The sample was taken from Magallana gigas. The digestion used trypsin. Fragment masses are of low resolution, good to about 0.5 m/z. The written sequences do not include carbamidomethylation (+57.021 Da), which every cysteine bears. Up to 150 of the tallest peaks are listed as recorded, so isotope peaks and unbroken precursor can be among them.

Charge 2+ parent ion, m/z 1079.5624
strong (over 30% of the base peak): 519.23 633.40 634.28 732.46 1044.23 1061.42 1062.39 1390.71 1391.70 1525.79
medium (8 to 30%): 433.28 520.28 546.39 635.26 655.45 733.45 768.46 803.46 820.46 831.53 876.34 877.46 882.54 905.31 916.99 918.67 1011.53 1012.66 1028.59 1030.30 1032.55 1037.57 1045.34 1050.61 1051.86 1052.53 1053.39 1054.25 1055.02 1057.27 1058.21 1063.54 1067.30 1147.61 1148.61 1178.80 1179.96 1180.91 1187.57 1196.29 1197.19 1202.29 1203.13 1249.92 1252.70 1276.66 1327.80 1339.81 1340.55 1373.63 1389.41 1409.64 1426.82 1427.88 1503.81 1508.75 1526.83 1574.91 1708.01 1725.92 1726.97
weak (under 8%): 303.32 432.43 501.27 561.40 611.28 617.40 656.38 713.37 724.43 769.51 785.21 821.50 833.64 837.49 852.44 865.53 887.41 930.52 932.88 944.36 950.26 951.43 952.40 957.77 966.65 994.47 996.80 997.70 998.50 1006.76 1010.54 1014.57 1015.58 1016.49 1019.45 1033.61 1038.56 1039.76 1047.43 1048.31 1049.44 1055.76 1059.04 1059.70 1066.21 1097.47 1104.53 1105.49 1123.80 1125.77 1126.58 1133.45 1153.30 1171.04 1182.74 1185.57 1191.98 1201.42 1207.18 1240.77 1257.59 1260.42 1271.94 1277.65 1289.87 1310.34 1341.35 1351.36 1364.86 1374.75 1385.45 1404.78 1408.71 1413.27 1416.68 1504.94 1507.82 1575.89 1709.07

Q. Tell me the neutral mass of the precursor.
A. From (m/z − 1.00728) × 2 we get 2157.110 Da.

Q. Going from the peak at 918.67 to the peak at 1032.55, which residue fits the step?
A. With a residue mass of 114.04, asparagine (N) matches the gap of 113.88.

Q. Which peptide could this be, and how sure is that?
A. LLVEEAINEDNSVVSLSQAK, probability 0.99

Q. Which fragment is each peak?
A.
ion	m/z
y4	433.28
y5	546.39
y6	633.40
y7	732.46
y8	831.53
y9	918.67
y10	1032.55
y11	1147.61
y12	1276.66
y13	1390.71
y14	1503.81
y15	1574.91
y16++	852.44
y17++	916.99
b6	655.45
b7	768.46
b8	882.54
b9	1011.53
b10	1126.58
b11	1240.77
b12	1327.80
b13	1426.82
b14	1525.79
b16	1725.92
y10-H2O	1014.57
y10-NH3	1015.58
y13-NH3	1373.63
b8-NH3	865.53
b9-NH3	994.47
b13-H2O	1408.71
b13-NH3	1409.64
b14-H2O	1507.82
b14-NH3	1508.75
b6 isotope	656.38
y7 isotope	733.45
b7 isotope	769.51
b9 isotope	1012.66
y10 isotope	1033.61
y11 isotope	1148.61
y12 isotope	1277.65
y13-NH3 isotope	1374.75
y13 isotope	1391.70
b13 isotope	1427.88
y14 isotope	1504.94
b14 isotope	1526.83
y15 isotope	1575.89
b16 isotope	1726.97

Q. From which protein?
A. vesicle-fusing ATPase (CGI_10015152, K1PVA1), residues 23 to 42; it is shared, with other genes numbering 2.

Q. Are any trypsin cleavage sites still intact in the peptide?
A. No, none.